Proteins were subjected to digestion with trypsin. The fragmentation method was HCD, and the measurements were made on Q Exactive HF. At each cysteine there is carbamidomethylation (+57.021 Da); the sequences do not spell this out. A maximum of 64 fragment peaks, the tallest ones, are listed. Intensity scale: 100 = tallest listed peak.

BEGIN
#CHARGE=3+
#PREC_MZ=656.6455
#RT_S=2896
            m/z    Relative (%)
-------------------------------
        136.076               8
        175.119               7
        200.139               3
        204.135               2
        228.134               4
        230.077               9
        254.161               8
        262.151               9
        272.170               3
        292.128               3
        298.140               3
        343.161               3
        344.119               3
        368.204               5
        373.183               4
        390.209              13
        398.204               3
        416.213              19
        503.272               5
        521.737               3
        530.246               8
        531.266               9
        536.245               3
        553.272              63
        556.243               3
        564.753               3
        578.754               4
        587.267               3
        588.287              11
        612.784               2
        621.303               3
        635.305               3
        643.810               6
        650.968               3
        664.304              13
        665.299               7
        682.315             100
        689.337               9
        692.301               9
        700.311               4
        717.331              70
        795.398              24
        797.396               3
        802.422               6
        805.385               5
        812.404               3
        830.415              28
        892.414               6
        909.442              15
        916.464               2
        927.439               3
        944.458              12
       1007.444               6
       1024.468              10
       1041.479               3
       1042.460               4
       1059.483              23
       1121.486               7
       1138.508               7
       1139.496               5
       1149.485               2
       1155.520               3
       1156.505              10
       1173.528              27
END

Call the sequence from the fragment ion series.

The precursor ion at m/z 656.6455 carries charge 3+, so its neutral mass is 1966.915 Da.

Stepping through the y ions from the C-terminus, beginning from water plus a proton (19.018):
y1 175.119: +156.101 = R
y2 262.151: +87.032 = S
y3 390.209: +128.058 = Q
y4 553.272: +163.063 = Y
y5 682.315: +129.043 = E
y6 795.398: +113.083 = L/I
y7 909.442: +114.044 = N
y8 1024.468: +115.026 = D
y9 1138.508: +114.040 = N
From the final y ion to the whole peptide (MH+): 829.41 = a stretch that the mass alone does not identify

From a start of one proton (1.007), the b ions read from the N-terminal end:
b2 254.161: +253.154 = perhaps P + R (order unknown)
b3 368.204: +114.043 = N
b4 531.266: +163.062 = Y
b5 588.287: +57.021 = G
b6 717.331: +129.044 = E
b7 830.415: +113.084 = L/I
b8 944.458: +114.043 = N
b9 1059.483: +115.025 = D
b10 1173.528: +114.045 = N

From these steps alone: <253.154>NYGELNDNLEYQSR. L stands for leucine or isoleucine, which have the same mass.

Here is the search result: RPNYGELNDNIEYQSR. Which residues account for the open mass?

RP weighs 253.154, for the gap of 253.154.
Its calculated mass is 1966.913 Da, and the precursor gives 1966.915.

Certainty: confident, 99%
Interpreted peaks: {"y1": 175.119, "y2": 262.151, "y3": 390.209, "y4": 553.272, "y5": 682.315, "y6": 795.398, "y6^2+": 398.204, "y7": 909.442, "y8": 1024.468, "y9": 1138.508, "b2": 254.161, "b3": 368.204, "b4": 531.266, "b5": 588.287, "b6": 717.331, "b7": 830.415, "b8": 944.458, "b9": 1059.483, "b9^2+": 530.246, "b10": 1173.528, "b10^2+": 587.267, "b11^2+": 643.810, "y3-NH3": 373.183, "y4-NH3": 536.245, "y5-H2O": 664.304, "y7-NH3": 892.414, "y8-NH3": 1007.444, "y9-NH3": 1121.486, "b6-NH3": 700.311, "b7-H2O": 812.404, "b8-NH3": 927.439, "b9-H2O": 1041.479, "b9-NH3": 1042.460, "b9-NH3^2+": 521.737, "b10-H2O": 1155.520, "b10-NH3": 1156.505, "b10-NH3^2+": 578.754, "a4": 503.272, "a6": 689.337, "a7": 802.422, "a8": 916.464, "p-NH3^3+": 650.968, "internal LN-CO": 200.139, "internal LN": 228.134, "internal ND": 230.077, "internal YQ": 292.128, "internal LND": 343.161, "internal NDN": 344.119, "immonium Y": 136.076}